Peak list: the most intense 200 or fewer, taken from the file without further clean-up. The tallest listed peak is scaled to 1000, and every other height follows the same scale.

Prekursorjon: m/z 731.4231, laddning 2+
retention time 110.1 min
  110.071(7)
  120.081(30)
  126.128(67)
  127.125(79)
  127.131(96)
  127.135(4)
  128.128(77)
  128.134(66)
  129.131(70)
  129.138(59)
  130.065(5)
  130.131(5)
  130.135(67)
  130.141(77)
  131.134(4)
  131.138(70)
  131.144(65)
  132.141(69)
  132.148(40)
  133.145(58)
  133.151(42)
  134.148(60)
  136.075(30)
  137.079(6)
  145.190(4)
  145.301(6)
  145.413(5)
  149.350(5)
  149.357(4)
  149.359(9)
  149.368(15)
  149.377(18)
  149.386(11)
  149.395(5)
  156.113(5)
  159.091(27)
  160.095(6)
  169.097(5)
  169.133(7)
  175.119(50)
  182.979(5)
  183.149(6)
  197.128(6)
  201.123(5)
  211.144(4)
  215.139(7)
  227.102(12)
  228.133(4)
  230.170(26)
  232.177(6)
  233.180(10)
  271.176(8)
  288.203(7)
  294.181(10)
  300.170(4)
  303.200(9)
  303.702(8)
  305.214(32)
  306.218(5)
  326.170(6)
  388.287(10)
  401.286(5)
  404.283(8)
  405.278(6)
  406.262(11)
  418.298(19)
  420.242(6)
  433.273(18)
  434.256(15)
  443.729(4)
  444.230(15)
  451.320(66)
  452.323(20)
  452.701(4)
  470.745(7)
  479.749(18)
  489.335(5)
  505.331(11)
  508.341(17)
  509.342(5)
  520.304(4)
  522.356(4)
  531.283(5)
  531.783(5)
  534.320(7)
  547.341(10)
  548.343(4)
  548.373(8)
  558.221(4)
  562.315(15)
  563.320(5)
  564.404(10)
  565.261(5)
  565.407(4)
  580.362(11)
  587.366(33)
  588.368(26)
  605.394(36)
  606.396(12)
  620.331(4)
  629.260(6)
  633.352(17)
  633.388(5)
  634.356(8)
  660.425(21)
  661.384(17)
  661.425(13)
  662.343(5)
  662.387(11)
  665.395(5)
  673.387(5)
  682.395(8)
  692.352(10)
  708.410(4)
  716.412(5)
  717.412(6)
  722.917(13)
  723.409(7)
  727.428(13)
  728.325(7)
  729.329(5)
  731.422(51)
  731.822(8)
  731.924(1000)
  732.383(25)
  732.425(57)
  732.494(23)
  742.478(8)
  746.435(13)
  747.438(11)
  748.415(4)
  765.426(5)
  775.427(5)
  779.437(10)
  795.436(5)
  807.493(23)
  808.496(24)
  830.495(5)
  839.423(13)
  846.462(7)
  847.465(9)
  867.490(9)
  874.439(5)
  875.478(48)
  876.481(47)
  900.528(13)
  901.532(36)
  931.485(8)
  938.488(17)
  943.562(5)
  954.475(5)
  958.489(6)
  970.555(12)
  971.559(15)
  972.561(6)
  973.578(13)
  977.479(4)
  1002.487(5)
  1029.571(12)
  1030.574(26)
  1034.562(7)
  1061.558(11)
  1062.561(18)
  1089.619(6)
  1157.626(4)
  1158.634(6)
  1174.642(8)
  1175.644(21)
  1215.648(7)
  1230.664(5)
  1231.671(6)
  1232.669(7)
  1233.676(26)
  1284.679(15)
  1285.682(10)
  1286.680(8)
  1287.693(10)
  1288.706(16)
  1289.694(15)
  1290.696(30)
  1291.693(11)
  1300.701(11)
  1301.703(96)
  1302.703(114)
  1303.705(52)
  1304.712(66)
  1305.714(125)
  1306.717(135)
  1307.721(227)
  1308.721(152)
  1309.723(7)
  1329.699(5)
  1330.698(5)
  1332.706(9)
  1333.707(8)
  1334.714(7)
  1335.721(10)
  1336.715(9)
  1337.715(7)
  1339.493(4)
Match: (+304.21)-QEALEWLIR
Match probability: 0.90
Modifications: a TMTpro tag on the N-terminus
Formula: C61[13C]7H109N15[15N]2O18
Theoretical neutral mass: 1460.8312 Da
Mass error: +0.3 ppm
Species: Homo sapiens
Observed mass: 1460.832 Da
Order not shown by the fragments: none
Peak annotations: 175.12 y1, 288.20 y2, 401.29 y3, 587.37 y4, 716.41 y5, 900.53 y7, 1029.57 y8, 433.27 b1, 562.32 b2, 633.35 b3, 746.44 b4, 875.48 b5, 1061.56 b6, 1174.64 b7, 271.18 y2-NH3, 405.28 a1, 534.32 a2, 731.42 precursor^2, 159.09 immonium W, 305.21 tag ion, 126.13 reporter, 127.13 reporter, 127.13 reporter, 127.14 reporter, 128.13 reporter, 128.13 reporter, 129.13 reporter, 129.14 reporter, 130.13 reporter, 130.14 reporter, 130.14 reporter, 131.13 reporter, 131.14 reporter, 131.14 reporter, 132.14 reporter, 132.15 reporter, 133.15 reporter, 133.15 reporter, 134.15 reporter, 160.10 immonium W isotope, 306.22 tag ion isotope, 563.32 b2 isotope, 588.37 y4 isotope, 634.36 b3 isotope, 747.44 b4 isotope, 876.48 b5 isotope

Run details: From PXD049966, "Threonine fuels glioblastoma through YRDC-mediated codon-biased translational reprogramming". Material from Homo sapiens was analysed. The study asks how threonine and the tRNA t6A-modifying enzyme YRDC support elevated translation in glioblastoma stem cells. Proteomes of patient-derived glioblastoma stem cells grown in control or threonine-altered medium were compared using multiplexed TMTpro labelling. The sample: strain: GSC456; material: glioblastoma stem cells; health: glioblastoma; fraction: 04. The proteins had been digested by trypsin. Instrument: Orbitrap Fusion Lumos; fragmentation: HCD.